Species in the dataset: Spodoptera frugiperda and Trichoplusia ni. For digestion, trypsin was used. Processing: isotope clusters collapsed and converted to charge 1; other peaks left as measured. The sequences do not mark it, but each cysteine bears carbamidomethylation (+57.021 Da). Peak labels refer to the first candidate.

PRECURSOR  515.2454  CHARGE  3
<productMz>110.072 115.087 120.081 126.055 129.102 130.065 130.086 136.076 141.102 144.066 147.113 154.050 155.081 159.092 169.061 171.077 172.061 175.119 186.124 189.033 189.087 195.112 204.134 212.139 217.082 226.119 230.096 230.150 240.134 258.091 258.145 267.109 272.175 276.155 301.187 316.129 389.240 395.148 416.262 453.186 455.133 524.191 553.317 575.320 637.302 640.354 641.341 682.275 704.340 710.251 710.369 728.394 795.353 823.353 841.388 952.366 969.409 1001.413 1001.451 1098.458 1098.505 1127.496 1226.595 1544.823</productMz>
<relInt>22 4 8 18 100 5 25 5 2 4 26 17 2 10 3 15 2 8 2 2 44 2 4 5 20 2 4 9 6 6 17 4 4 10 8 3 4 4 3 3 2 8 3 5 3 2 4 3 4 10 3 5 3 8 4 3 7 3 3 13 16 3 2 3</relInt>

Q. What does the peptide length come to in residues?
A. Length: 12 residues.

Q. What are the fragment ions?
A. 147.113 [y1 +K]; 276.155 [y2 +E]; 389.240 [y3 +I]; 575.320 [y4 +W]; 1001.451 [y7 +CHE]; 1098.505 [y8 +P]; 1226.595 [y9 +K]; 217.082 [b2 +SE]; 969.409 [b8]; 129.102 [y1-H2O]; 130.086 [y1-NH3]; 258.145 [y2-H2O]; 189.087 [a2]; 212.139 [int TK-H2O]; 230.096 [int PC-CO]; 230.150 [int TK]; 258.091 [int PC]; 267.109 [int HE]; 316.129 [int EW]; 395.148 [int PCH]; 453.186 [int HEW]; 524.191 [int PCHE]; 823.353 [int PCHEWI]; 110.072 [H immonium]; 159.092 [W immonium]

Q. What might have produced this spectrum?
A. SETKPCHEWIEK
Probability: 99%

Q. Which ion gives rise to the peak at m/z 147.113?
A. That peak, m/z 147.113, is y1: the last residue (K), charge 1+.

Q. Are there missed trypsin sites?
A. The peptide contains none.

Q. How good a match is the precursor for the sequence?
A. The calculated value is m/z 515.2452, and the resulting error is +0.4 ppm.